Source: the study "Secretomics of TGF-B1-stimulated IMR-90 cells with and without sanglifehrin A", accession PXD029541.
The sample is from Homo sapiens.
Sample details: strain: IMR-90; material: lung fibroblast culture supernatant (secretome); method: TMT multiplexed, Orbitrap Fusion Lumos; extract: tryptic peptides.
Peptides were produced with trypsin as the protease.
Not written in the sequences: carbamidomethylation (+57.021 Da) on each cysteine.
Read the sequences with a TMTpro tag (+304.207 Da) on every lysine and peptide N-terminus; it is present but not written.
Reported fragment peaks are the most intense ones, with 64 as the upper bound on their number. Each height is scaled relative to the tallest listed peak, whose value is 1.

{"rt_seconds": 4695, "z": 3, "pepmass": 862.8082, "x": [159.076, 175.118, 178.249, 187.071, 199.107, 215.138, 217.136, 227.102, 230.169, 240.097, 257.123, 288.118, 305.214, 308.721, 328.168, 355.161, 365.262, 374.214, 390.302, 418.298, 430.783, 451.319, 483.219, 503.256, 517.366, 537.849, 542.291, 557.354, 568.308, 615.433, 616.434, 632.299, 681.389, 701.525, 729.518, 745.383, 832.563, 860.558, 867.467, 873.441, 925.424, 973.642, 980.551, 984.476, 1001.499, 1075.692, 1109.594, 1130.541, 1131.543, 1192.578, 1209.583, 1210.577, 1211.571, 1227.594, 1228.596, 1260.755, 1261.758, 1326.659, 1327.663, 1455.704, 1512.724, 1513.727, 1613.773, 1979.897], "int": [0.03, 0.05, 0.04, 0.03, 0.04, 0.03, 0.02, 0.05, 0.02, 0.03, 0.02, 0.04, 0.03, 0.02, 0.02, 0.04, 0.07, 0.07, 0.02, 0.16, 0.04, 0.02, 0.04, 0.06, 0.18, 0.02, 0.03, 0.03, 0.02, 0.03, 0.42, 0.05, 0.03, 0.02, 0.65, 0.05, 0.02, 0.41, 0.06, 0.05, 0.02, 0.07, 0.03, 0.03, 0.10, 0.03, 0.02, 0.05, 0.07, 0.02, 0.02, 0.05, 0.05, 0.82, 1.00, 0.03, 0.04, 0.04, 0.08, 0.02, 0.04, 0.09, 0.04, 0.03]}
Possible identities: {"IVVLMLTGEVPEQQLEEAQR": "99%"}
Molecular formula: C107[13C]7H193N27[15N]2O36S; Theoretical neutral mass: 2585.4059 Da; Precursor error: -1.2 ppm; Matched intensity: 86%; Protein: Collagen alpha-3(VI) chain (COL6A3, P12111); Taxon: Homo sapiens; Order not shown by the fragments: A18-Q19
Fragment ions:
175.118 y1
374.214 y3
503.256 y4
632.299 y5
745.383 y6
873.441 y7
1001.499 y8
1130.541 y9
1227.594 y10
1326.659 y11
1455.704 y12
1512.724 y13
1613.773 y14
418.298 b1
517.366 b2
616.434 b3
729.518 b4
860.558 b5
973.642 b6
1260.755 b9
984.476 y8-NH3
1209.583 y10-H2O
1210.577 y10-NH3
390.302 a1
701.525 a4
832.563 a5
159.076 int(TG)
187.071 int(GE)
199.107 int(PE-CO)
215.138 int(LT)
227.102 int(PE)
257.123 int(QQ)
288.118 int(TGE)
355.161 int(PEQ)
483.219 int(PEQQ)
305.214 intact tag
1131.543 y9+i
1211.571 y10-NH3+i
1228.596 y10+i
1261.758 b9+i